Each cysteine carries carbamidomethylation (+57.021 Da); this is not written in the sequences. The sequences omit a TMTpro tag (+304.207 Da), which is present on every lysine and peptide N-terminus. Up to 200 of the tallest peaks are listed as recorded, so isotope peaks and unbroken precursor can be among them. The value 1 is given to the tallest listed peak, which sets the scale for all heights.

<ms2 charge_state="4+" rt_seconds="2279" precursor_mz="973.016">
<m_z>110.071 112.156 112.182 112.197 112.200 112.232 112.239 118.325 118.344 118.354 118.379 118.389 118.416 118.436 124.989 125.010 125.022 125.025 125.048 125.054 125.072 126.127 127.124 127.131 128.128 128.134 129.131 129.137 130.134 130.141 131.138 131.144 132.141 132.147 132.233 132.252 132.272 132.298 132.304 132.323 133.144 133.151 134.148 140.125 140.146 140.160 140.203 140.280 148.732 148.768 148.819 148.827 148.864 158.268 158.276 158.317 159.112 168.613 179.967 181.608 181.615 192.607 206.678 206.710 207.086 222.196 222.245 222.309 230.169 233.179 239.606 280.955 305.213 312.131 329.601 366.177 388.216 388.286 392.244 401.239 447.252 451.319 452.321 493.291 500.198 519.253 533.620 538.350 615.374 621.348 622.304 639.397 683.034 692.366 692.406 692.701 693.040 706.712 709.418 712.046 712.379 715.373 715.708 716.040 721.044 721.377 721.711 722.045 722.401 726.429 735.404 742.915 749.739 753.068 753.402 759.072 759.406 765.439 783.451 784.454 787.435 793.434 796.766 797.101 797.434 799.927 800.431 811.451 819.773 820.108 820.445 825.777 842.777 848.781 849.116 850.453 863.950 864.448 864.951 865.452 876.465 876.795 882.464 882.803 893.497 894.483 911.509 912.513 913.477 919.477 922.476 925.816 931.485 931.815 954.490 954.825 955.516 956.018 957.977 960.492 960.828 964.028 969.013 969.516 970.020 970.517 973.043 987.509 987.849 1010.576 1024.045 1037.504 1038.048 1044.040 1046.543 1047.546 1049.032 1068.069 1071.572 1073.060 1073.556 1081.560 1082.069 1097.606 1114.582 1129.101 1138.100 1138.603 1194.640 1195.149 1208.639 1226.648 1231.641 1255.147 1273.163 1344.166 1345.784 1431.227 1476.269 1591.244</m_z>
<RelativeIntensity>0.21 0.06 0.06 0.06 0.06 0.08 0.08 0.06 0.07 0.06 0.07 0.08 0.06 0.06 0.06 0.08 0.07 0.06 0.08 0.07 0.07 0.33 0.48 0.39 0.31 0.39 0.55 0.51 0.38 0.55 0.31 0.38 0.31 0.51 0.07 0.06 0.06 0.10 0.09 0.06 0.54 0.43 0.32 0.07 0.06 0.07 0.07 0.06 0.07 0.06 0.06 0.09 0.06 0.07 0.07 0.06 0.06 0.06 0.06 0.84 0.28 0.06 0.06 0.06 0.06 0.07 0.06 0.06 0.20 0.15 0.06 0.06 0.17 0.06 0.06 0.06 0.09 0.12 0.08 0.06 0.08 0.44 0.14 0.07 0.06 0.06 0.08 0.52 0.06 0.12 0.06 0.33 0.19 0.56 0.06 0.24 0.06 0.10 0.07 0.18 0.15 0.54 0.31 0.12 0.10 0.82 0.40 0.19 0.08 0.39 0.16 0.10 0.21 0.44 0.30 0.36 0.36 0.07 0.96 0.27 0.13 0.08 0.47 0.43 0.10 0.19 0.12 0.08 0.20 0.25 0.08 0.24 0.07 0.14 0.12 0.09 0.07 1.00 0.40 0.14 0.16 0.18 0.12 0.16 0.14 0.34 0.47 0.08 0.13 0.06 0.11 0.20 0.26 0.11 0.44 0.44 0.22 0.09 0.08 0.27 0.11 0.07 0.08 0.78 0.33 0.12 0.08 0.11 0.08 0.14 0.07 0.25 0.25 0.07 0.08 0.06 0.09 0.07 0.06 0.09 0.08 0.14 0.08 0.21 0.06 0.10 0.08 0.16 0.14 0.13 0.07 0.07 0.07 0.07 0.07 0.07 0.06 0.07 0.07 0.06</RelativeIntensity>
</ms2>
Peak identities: 451.32 [y1]; 538.35 [y2]; 639.40 [y3]; 726.43 [y4]; 783.45 [y5]; 911.51 [y6]; 1010.58 [y7]; 1097.61 [y8]; 1226.65 [y9]; 392.24 [b1]; 493.29 [b2]; 621.35 [b3]; 722.40 [b4]; 793.43 [b5]; 922.48 [b6]; 1037.50 [b7]; 735.40 [b8^2]; 799.93 [b9^2]; 864.45 [b10^2]; 969.52 [b12^2]; 1038.05 [b13^2]; 692.37 [b13^3]; 1081.56 [b14^2]; 721.38 [b14^3]; 1138.10 [b15^2]; 759.07 [b15^3]; 1194.64 [b16^2]; 796.77 [b16^3]; 825.78 [b17^3]; 931.49 [b20^3]; 960.49 [b21^3]; 765.44 [y5-H2O]; 893.50 [y6-H2O]; 894.48 [y6-NH3]; 447.25 [y6-H2O^2]; 1208.64 [y9-H2O]; 1024.05 [y17-H2O^2]; 1129.10 [b15-H2O^2]; 1273.16 [b18-NH3^2]; 1431.23 [b21-H2O^2]; 401.24 [internal SIIS]; 110.07 [imm(H)]; 305.21 [tag ion]; 126.13 [reporter]; 127.12 [reporter]; 127.13 [reporter]; 128.13 [reporter]; 128.13 [reporter]; 129.13 [reporter]; 129.14 [reporter]; 130.13 [reporter]; 130.14 [reporter]; 131.14 [reporter]; 131.14 [reporter]; 132.14 [reporter]; 132.15 [reporter]; 133.14 [reporter]; 133.15 [reporter]; 134.15 [reporter]; 452.32 [y1 iso1]; 692.70 [b13^3 iso1]; 693.04 [b13^3 iso2]; 721.71 [b14^3 iso1]; 722.05 [b14^3 iso2]; 759.41 [b15^3 iso1]; 784.45 [y5 iso1]; 797.10 [b16^3 iso1]; 797.43 [b16^3 iso2]; 800.43 [b9^2 iso1]; 864.95 [b10^2 iso1]; 865.45 [b10^2 iso2]; 912.51 [y6 iso1]; 931.82 [b20^3 iso1]; 960.83 [b21^3 iso1]; 970.02 [b12^2 iso1]; 970.52 [b12^2 iso2]; 1082.07 [b14^2 iso1]; 1138.60 [b15^2 iso1]; 1195.15 [b16^2 iso1]
Leading candidate: STQTAEDKEEPLHSIISSTESVQGSTSK - 99%
PTMs: only the fixed ones
Molecular formula: C146[13C]21H277N37[15N]6O61
Calculated monoisotopic mass: 3888.0422 Da
Species: Homo sapiens
Order taken from the database: P11-L12, S18-T19

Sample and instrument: Sample source (organism): Homo sapiens. The study asks why Merkel cell carcinoma cells are sensitive to PRMT5 inhibition. Cells were treated with a PRMT5 inhibitor for 4, 8 or 12 days and profiled by multiplexed TMT proteomics, alongside CRISPR screening and transcriptome analysis of detained intron splicing. Sample details: material: Merkel cell carcinoma cells. The protein sample was treated with trypsin for digestion. Run on Orbitrap Eclipse, fragmented with HCD.